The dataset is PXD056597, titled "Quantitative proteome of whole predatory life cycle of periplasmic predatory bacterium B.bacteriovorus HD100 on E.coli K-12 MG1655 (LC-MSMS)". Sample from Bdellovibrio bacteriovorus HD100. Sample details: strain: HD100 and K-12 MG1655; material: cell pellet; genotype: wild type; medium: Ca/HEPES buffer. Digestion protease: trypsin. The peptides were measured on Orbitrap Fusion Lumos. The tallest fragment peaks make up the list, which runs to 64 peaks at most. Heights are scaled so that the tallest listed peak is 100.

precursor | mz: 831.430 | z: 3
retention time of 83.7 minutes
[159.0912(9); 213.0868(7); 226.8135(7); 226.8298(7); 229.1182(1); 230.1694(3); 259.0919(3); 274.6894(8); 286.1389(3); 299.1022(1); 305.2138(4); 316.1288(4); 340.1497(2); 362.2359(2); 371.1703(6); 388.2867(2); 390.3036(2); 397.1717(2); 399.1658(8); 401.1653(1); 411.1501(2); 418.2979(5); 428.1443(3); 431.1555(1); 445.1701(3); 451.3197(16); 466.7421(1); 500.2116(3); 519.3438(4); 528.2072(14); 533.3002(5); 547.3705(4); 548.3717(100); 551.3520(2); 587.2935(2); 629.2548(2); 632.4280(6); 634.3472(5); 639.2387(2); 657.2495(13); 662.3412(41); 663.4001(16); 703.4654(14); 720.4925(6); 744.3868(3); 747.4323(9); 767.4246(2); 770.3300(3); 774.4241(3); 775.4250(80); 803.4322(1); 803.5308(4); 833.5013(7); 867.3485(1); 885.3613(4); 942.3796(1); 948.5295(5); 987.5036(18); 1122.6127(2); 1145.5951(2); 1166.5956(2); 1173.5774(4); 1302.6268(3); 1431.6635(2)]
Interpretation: (+304.21)-GGNELPDWEELDGLDPK(+304.21)
Posterior probability: 99%
Mods: a TMTpro tag on the N-terminus and a TMTpro tag on K17
Formula: C98[13C]14H172N22[15N]4O37
Theoretical neutral mass: 2491.2728 Da
Share of listed intensity explained: 79%
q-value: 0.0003
Source protein: Putative sun protein (sun, Q6MNX6)
Protein positions: 81-97
Protein's organism: Bdellovibrio bacteriovorus
Annotation: imm W = 159.09, internal PD = 213.09, internal LD = 229.12, internal EE = 259.09, y2^2+ = 274.69, internal LDG = 286.14, tag ion = 305.21, internal WE = 316.13, b1 = 362.24, internal PDW = 399.17, internal DGLD = 401.17, internal DWE = 431.16, internal WEE = 445.17, y1 = 451.32, internal PDWE = 528.21, b3 = 533.30, y2 = 548.37, a4 = 634.35, internal PDWEE = 657.25, b4 = 662.34, y3 = 663.40, y10-H2O^2+ = 744.39, a5 = 747.43, internal PDWEEL = 770.33, b5 = 775.43, y5 = 833.50, y6 = 948.53, b7 = 987.50, a8 = 1145.60, b8 = 1173.58, b9 = 1302.63, b10 = 1431.66